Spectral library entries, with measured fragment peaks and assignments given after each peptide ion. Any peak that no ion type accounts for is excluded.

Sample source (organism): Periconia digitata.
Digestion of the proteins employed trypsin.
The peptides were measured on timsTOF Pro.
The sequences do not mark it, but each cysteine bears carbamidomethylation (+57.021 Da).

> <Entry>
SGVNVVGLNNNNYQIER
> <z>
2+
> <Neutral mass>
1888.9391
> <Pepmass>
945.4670
1889.930 | 100 <precursor>
1334.632 | 8 <y11>
1164.541 | 7 <y9>
457.234 | 6 <b5>
726.409 | 4 <b8>
440.210 | 3 <b5-NH3>
556.307 | 3 <b6>
708.358 | 3 <y5>
539.272 | 2 <b6-NH3>
936.451 | 2 <y7>
840.446 | 2 <b9>
1345.636 | 2 <b13>
417.242 | 2 <y3>
1646.795 | 2 <y14>
1317.618 | 2 <y11-NH3>
613.324 | 1 <b7>
596.300 | 1 <b7-NH3>
429.240 | 1 <a5>
341.150 | 1 <b4-NH3>
Estimated confidence: 99%

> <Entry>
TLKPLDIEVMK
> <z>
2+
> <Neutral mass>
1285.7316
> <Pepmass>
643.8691
1286.725 | 100 <precursor>
944.507 | 50 <y8>
1072.596 | 22 <y9>
1009.571 | 5 <b9>
847.464 | 4 <y7>
734.377 | 3 <y6>
528.298 | 2 <y9-NH3++>
910.508 | 2 <b8>
926.503 | 2 <y8-H2O>
Estimated confidence: 99%